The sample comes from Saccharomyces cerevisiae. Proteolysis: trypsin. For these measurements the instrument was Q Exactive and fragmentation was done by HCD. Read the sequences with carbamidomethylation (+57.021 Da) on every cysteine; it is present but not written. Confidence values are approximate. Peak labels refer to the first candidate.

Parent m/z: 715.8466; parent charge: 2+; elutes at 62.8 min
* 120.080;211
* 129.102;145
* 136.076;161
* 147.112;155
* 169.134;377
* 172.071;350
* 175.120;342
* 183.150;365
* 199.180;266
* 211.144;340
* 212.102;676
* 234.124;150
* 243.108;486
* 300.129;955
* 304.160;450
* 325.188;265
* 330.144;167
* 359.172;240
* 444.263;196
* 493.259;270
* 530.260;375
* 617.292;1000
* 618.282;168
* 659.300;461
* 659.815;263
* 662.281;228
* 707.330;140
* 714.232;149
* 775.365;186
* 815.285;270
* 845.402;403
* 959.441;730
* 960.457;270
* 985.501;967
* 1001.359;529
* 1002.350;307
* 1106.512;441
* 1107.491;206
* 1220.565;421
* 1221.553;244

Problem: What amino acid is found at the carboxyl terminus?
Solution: Arginine (R).

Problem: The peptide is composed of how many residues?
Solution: It has 12 residues.

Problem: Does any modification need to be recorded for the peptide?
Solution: None to report.

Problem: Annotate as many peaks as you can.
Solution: 175.120 -> y1+ +R; 304.160 -> y2+ +E; 530.260 -> y4+ +PE; 617.292 -> y5+ +S; 845.402 -> y7+ +EV; 959.441 -> y8+ +N; 1106.512 -> y9+ +F; 1220.565 -> y10+ +N; 659.300 -> y11++ +P; 211.144 -> b2+ +LP; 325.188 -> b3+ +N; 183.150 -> a2+; 707.330 -> prec-NH3++; 212.102 -> int(PN); 359.172 -> int(PNF); 120.080 -> Imm-F

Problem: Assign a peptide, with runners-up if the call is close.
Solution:
#1 LPNFNEVSPEER | confident